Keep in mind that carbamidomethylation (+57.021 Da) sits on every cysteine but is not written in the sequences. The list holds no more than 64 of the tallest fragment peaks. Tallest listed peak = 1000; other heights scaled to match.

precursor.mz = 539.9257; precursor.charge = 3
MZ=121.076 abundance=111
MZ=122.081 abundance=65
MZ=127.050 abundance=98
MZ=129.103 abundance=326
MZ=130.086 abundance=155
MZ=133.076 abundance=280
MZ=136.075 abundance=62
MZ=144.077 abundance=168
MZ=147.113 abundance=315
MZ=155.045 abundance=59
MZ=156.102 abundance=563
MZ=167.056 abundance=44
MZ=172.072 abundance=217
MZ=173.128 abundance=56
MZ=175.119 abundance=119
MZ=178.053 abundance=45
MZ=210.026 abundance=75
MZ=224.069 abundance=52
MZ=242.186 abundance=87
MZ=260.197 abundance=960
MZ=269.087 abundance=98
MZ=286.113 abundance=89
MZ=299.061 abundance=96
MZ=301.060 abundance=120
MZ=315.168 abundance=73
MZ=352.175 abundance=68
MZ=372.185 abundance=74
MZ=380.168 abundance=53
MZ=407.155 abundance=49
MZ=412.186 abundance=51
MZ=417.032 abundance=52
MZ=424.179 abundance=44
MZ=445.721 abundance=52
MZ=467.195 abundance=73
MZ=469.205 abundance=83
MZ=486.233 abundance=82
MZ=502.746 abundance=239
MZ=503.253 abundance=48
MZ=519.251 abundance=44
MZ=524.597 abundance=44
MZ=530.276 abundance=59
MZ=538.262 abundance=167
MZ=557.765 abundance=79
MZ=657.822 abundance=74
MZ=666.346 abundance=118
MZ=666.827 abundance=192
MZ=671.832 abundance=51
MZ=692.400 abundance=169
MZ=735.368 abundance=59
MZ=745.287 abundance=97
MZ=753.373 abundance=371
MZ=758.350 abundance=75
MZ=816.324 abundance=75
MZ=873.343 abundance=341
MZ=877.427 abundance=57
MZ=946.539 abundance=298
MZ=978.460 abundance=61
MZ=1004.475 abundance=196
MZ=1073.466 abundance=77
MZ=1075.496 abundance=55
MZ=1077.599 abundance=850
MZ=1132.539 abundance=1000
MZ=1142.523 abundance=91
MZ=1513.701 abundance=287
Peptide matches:
- NGNKEAGGHSYGADLK [0.99]
Molecular formula: C67H104N22O25; Theoretical neutral mass: 1616.7543 Da; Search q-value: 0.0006
Ion assignments: [(147.113, "y1"), (260.197, "y2"), (666.346, "y6"), (753.373, "y7"), (445.721, "y8(2+)"), (1004.475, "y10"), (502.746, "y10(2+)"), (538.262, "y11(2+)"), (666.827, "y13(2+)"), (172.072, "b2"), (286.113, "b3"), (129.103, "y1-H2O"), (130.086, "y1-NH3"), (242.186, "y2-H2O"), (735.368, "y7-H2O"), (657.822, "y13-H2O(2+)"), (155.045, "b2-NH3"), (269.087, "b3-NH3"), (144.077, "a2"), (372.185, "int(NKE)"), (407.155, "int(YGAD)"), (136.075, "immonium Y")]

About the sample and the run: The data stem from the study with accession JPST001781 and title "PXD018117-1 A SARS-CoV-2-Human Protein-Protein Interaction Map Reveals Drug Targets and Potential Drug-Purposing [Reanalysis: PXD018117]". The digest was prepared with trypsin. Acquisition was done on Q Exactive Plus.